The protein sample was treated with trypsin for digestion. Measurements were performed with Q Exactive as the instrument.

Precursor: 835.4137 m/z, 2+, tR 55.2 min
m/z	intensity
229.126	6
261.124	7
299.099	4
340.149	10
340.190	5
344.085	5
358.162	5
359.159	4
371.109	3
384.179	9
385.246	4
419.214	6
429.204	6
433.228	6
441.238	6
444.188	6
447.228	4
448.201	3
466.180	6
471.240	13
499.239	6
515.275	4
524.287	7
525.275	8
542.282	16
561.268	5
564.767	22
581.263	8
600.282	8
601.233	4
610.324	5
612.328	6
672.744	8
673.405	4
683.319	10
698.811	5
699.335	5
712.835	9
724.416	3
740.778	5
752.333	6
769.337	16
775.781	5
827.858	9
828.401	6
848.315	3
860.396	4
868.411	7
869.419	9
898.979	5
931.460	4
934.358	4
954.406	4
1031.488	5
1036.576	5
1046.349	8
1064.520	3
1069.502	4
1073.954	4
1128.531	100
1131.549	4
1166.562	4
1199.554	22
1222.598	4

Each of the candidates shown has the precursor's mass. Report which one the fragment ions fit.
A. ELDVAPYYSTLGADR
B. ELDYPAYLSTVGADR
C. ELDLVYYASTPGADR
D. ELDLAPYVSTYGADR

It's D: ELDLAPYVSTYGADR.

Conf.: confident
Explained peaks:
mz,ion
581.263,y(5)
769.337,y(7)
868.411,y(8)
1031.488,y(9)
1128.531,y(10)
564.767,y(10)^2
1199.554,y(11)
600.282,y(11)^2
358.162,b(3)
471.240,b(4)
542.282,b(5)
752.333,y(7)-17
340.149,b(3)-18
261.124,int. PY